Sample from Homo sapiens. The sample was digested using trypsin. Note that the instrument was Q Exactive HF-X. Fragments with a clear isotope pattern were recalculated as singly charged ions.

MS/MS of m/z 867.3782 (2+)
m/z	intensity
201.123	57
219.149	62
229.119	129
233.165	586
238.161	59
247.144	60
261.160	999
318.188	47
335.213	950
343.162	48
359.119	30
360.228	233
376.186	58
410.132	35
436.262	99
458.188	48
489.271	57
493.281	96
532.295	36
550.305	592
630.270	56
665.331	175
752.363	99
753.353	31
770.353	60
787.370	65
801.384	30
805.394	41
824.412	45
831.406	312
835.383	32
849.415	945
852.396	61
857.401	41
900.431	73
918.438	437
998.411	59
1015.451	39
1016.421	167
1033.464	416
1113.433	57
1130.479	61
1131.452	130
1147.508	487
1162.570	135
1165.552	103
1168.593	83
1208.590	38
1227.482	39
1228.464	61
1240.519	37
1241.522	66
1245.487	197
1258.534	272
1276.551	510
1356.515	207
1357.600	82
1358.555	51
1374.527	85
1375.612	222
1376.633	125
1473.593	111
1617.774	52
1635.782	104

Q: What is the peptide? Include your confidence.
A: LFVENDS(ph)PSDGGTPGR(+6) (0.99)

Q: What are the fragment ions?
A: 261.160: b(2), 335.213: y(3), 849.415: y(9), 550.305: y(6), 233.165: a(2), 1276.551: y(13)-H3PO4, 1147.508: y(12)-H3PO4, 918.438: y(10)-H3PO4, 1033.464: y(11)-H3PO4, 831.406: y(9)-H2O, 360.228: b(3), 1375.612: y(14)-H3PO4, 1356.515: y(13)-H2O, 1245.487: y(12), 665.331: y(7), 1016.421: y(10), 1131.452: y(11), 229.119: int(VE), 1473.593: y(14), 752.363: y(8), 436.262: y(4), 493.281: y(5), 1374.527: y(13), 787.370: b(7)-H3PO4, 219.149: int(FV-CO), 1228.464: y(12)-NH3, 247.144: int(FV), 998.411: y(10)-H2O, 238.161: y(2), 376.186: int(FVE), 1113.433: y(11)-H2O, 489.271: b(4), 201.123: int(VE-CO), 458.188: int(VEND), 343.162: int(VEN), 318.188: y(3)-NH3, 1227.482: y(12)-H2O, 532.295: y(6)-H2O, 359.119: int(END)

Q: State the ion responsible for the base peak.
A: The m/z 261.160 peak is b(2), meaning the first 2 residues (LF), charge 1+.

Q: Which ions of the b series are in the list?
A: b2, b3 and b4.

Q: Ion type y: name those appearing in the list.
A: y2, y3, y4, y5, y6, y7, y8, y9, y10, y11, y12, y13 and y14.

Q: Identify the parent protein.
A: Retinoblastoma-like protein 2 (RBL2, Q08999), residues 682 to 697.